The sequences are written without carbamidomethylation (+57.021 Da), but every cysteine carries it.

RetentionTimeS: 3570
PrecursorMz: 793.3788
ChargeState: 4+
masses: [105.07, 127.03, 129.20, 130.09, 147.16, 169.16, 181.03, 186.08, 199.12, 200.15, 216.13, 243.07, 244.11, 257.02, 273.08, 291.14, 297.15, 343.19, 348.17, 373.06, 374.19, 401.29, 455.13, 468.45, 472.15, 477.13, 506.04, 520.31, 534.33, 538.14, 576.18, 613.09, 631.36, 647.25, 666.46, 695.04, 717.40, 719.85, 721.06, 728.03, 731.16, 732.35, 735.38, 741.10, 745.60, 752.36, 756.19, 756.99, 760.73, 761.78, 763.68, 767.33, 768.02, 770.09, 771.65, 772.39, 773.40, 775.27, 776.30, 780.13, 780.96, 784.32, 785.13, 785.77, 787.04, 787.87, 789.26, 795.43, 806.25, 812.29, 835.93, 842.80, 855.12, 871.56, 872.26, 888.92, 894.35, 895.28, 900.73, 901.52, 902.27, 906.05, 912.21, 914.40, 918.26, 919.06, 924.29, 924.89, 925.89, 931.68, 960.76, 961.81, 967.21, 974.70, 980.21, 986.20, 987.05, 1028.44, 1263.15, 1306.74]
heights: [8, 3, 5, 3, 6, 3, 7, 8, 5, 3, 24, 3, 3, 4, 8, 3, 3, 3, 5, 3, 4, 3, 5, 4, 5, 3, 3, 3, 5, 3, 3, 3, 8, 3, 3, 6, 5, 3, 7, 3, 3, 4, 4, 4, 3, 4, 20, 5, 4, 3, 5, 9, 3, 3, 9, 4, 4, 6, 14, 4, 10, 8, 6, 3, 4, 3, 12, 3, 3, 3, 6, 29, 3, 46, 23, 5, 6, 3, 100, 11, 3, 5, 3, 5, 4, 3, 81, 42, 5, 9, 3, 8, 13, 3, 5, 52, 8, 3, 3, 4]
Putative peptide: SQGQASSCVALASPRPPSQTRDEEPCAGVK, probability 99%
Mods: only the fixed ones | Chemical formula: C128H212N42O48S2 | Intensity explained: 51% | Bonds covered: 12 of 29 | From protein: PWWP domain-containing DNA repair factor 3A (Pwwp3a, Q6DID5) | Protein's organism: Mus musculus | Measured neutral mass: 3169.486 Da | Stretches of unproven order: S1-Q2, A10-R15, P16-P25, A27-V29
What each peak is: 147.16 (y1), 216.13 (b2), 273.08 (b3), 374.19 (y4), 401.29 (b4), 472.15 (b5), 534.33 (y5), 756.19 (y21+++), 806.25 (b8), 835.93 (y15++), 842.80 (y23+++), 871.56 (y24+++), 872.26 (y8-NH3), 900.73 (y25+++), 924.29 (y26+++), 967.21 (y27+++), 986.20 (y28+++), 1263.15 (y23++), 1306.74 (y24++)

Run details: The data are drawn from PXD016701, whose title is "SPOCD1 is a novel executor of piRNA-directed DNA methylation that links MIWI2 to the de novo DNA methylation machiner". The analysed material came from Mus musculus. Conditions of this sample: material: foetal testis; time: embryonic day 16.5; genotype: wild type; treatment: benzonase; extract: anti-HA immunoprecipitation. Proteins were proteolysed with trypsin. The peptide ions were fragmented by HCD; the mass spectrometer was Orbitrap Fusion Lumos. Expect fragment mass errors of up to 0.5 m/z.